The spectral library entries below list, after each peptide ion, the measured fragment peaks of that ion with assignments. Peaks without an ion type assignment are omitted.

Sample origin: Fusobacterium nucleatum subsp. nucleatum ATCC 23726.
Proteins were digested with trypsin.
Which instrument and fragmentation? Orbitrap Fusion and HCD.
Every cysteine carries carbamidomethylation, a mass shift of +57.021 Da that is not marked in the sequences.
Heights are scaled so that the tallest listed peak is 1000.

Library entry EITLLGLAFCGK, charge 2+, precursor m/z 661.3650
mass_to_charge 120.081, relInt 176, id imm(F) / mass_to_charge 129.102, relInt 122, id y1-H2O / mass_to_charge 130.086, relInt 34, id y1-NH3 / mass_to_charge 133.043, relInt 61, id imm(C(cam)) /
mass_to_charge 143.118, relInt 42, id int LG-CO / mass_to_charge 147.113, relInt 64, id y1 / mass_to_charge 171.113, relInt 76, id int LG / mass_to_charge 186.124, relInt 37, id y2-H2O /
mass_to_charge 199.181, relInt 68, id int LL-CO / mass_to_charge 204.135, relInt 193, id y2 / mass_to_charge 215.139, relInt 1000, id a2 / mass_to_charge 218.060, relInt 34, id int CG /
mass_to_charge 225.124, relInt 176, id b2-H2O / mass_to_charge 227.176, relInt 44, id int LL / mass_to_charge 242.150, relInt 212, id int GLA / mass_to_charge 243.134, relInt 314, id b2 /
mass_to_charge 284.197, relInt 80, id int LLG / mass_to_charge 308.107, relInt 70, id int FC / mass_to_charge 310.213, relInt 62, id int ITL-H2O / mass_to_charge 326.172, relInt 664, id b3-H2O /
mass_to_charge 328.224, relInt 57, id int ITL / mass_to_charge 344.182, relInt 263, id b3 / mass_to_charge 346.155, relInt 71, id y3-H2O / mass_to_charge 347.139, relInt 52, id y3-NH3 /
mass_to_charge 355.235, relInt 56, id int LGLA / mass_to_charge 364.166, relInt 745, id y3 / mass_to_charge 379.144, relInt 54, id int AFC / mass_to_charge 385.246, relInt 35, id int TLLG /
mass_to_charge 389.219, relInt 81, id int GLAF / mass_to_charge 429.272, relInt 34, id a4 / mass_to_charge 439.256, relInt 180, id b4-H2O / mass_to_charge 457.268, relInt 68, id b4 /
mass_to_charge 511.234, relInt 472, id y4 / mass_to_charge 582.272, relInt 410, id y5 / mass_to_charge 695.356, relInt 129, id y6 / mass_to_charge 752.377, relInt 744, id y7 /
mass_to_charge 865.461, relInt 394, id y8 / mass_to_charge 978.546, relInt 82, id y9 / mass_to_charge 1079.592, relInt 102, id y10
Chance of being right: 99%

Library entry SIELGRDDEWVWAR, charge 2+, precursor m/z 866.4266
mass_to_charge 158.093, relInt 160, id y1-NH3 / mass_to_charge 159.092, relInt 796, id imm(W) / mass_to_charge 173.129, relInt 1000, id a2 / mass_to_charge 175.119, relInt 930, id y1 /
mass_to_charge 201.124, relInt 641, id b2 / mass_to_charge 215.139, relInt 182, id int IE-CO / mass_to_charge 229.130, relInt 171, id y2-NH3 / mass_to_charge 243.134, relInt 133, id int IE /
mass_to_charge 246.157, relInt 208, id y2 / mass_to_charge 330.167, relInt 390, id b3 / mass_to_charge 415.210, relInt 356, id y3-NH3 / mass_to_charge 432.236, relInt 339, id y3 /
mass_to_charge 531.305, relInt 181, id y4 / mass_to_charge 656.374, relInt 101, id b6 / mass_to_charge 701.848, relInt 788, id y11 2+ / mass_to_charge 717.384, relInt 492, id y5 /
mass_to_charge 771.400, relInt 239, id b7 / mass_to_charge 846.427, relInt 795, id y6 / mass_to_charge 857.423, relInt 230, id precursor-H2O 2+ / mass_to_charge 886.428, relInt 811, id b8 /
mass_to_charge 961.455, relInt 382, id y7 / mass_to_charge 1015.471, relInt 539, id b9 / mass_to_charge 1076.482, relInt 319, id y8 / mass_to_charge 1173.554, relInt 146, id a10 /
mass_to_charge 1201.550, relInt 391, id b10 / mass_to_charge 1300.618, relInt 585, id b11 / mass_to_charge 1385.662, relInt 246, id y11-NH3 / mass_to_charge 1458.702, relInt 108, id a12 /
mass_to_charge 1486.698, relInt 164, id b12 / mass_to_charge 1514.703, relInt 143, id y12-NH3 / mass_to_charge 1529.741, relInt 190, id a13 / mass_to_charge 1557.735, relInt 191, id b13
Chance of being right: 99%

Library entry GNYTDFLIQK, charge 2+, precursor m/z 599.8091
mass_to_charge 120.081, relInt 302, id imm(F) / mass_to_charge 129.102, relInt 448, id y1-H2O / mass_to_charge 130.086, relInt 230, id y1-NH3 / mass_to_charge 136.076, relInt 1000, id imm(Y) /
mass_to_charge 147.113, relInt 749, id y1 / mass_to_charge 155.045, relInt 218, id b2-NH3 / mass_to_charge 172.072, relInt 404, id b2 / mass_to_charge 257.162, relInt 269, id y2-H2O /
mass_to_charge 258.146, relInt 450, id y2-NH3 / mass_to_charge 275.172, relInt 306, id y2 / mass_to_charge 318.109, relInt 69, id b3-NH3 / mass_to_charge 335.137, relInt 51, id b3 /
mass_to_charge 362.136, relInt 48, id int YTD-H2O / mass_to_charge 364.152, relInt 280, id int TDF / mass_to_charge 376.188, relInt 233, id int DFL / mass_to_charge 380.147, relInt 52, id int YTD /
mass_to_charge 388.257, relInt 267, id y3 / mass_to_charge 419.158, relInt 56, id b4-NH3 / mass_to_charge 477.236, relInt 194, id int TDFL / mass_to_charge 501.341, relInt 113, id y4 /
mass_to_charge 648.411, relInt 165, id y5 / mass_to_charge 763.438, relInt 215, id y6 / mass_to_charge 864.485, relInt 160, id y7
Chance of being right: 99%

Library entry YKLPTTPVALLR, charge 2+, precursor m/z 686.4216
mass_to_charge 136.076, relInt 415, id imm(Y) / mass_to_charge 175.119, relInt 71, id y1 / mass_to_charge 282.146, relInt 69, id int PTT-H2O / mass_to_charge 292.167, relInt 267, id b2 /
mass_to_charge 300.156, relInt 94, id int PTT / mass_to_charge 387.241, relInt 118, id b3-H2O / mass_to_charge 405.251, relInt 300, id b3 / mass_to_charge 668.449, relInt 192, id y6 /
mass_to_charge 769.497, relInt 62, id y7 / mass_to_charge 870.544, relInt 94, id y8 / mass_to_charge 967.597, relInt 1000, id y9 / mass_to_charge 1080.681, relInt 217, id y10
Chance of being right: 99%

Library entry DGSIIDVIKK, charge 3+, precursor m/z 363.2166
mass_to_charge 129.102, relInt 1000, id y1-H2O / mass_to_charge 130.086, relInt 316, id y1-NH3 / mass_to_charge 145.061, relInt 165, id a2 / mass_to_charge 147.113, relInt 611, id y1 /
mass_to_charge 173.056, relInt 130, id b2 / mass_to_charge 242.077, relInt 59, id b3-H2O / mass_to_charge 257.198, relInt 81, id y2-H2O / mass_to_charge 258.182, relInt 47, id y2-NH3 /
mass_to_charge 260.088, relInt 66, id b3 / mass_to_charge 275.208, relInt 340, id y2 / mass_to_charge 328.187, relInt 172, id int IDV / mass_to_charge 342.202, relInt 32, id int IID /
mass_to_charge 388.293, relInt 120, id y3 / mass_to_charge 487.361, relInt 95, id y4 / mass_to_charge 602.388, relInt 193, id y5 / mass_to_charge 715.474, relInt 67, id y6
Chance of being right: 99%

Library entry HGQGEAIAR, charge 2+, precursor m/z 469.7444
mass_to_charge 110.071, relInt 1000, id imm(H) / mass_to_charge 167.093, relInt 82, id a2 / mass_to_charge 175.119, relInt 333, id y1 / mass_to_charge 195.088, relInt 402, id b2 /
mass_to_charge 305.135, relInt 112, id b3-H2O / mass_to_charge 430.277, relInt 124, id y4 / mass_to_charge 460.737, relInt 112, id precursor-H2O 2+ / mass_to_charge 580.250, relInt 164, id b6 /
mass_to_charge 616.343, relInt 245, id y6 / mass_to_charge 744.401, relInt 174, id y7 / mass_to_charge 801.423, relInt 808, id y8
Chance of being right: 99%